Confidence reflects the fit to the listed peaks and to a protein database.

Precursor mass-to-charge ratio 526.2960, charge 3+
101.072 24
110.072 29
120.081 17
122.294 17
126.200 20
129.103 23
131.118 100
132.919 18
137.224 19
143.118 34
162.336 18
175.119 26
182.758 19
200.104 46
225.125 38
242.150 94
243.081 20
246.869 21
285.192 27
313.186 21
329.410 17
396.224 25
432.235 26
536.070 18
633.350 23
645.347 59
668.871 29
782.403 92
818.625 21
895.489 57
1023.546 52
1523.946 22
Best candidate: LQAAGIQLHNVWAR - high
Molecular formula: C71H113N23O18; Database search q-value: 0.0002; Precursor neutral mass: 1575.866 Da; Order taken from the database: L1-Q2, A4-I6, N10-V11, W12-A13
Assignments:
mz,ion
101.07,immonium Q
110.07,immonium H
175.12,y1
200.10,int(QA)
225.13,b2-17
242.15,b2
285.19,a3
313.19,b3
432.24,y3
645.35,y5
782.40,y6
895.49,y7
1023.55,y8

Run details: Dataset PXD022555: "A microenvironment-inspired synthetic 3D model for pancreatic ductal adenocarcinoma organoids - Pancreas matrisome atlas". This sample is of Mus musculus origin. ECM proteins solubilised in urea/SDS, reduced (TCEP), alkylated (MMTS), deglycosylated (PNGaseF), S-Trap trypsin digestion, C18 desalting; nano-LC C18 70 min gradient, Q Exactive HF-X data-dependent MS2, label-free quantification, repeated injections. Digestion was done with trypsin. Note that the instrument was Q Exactive HF-X.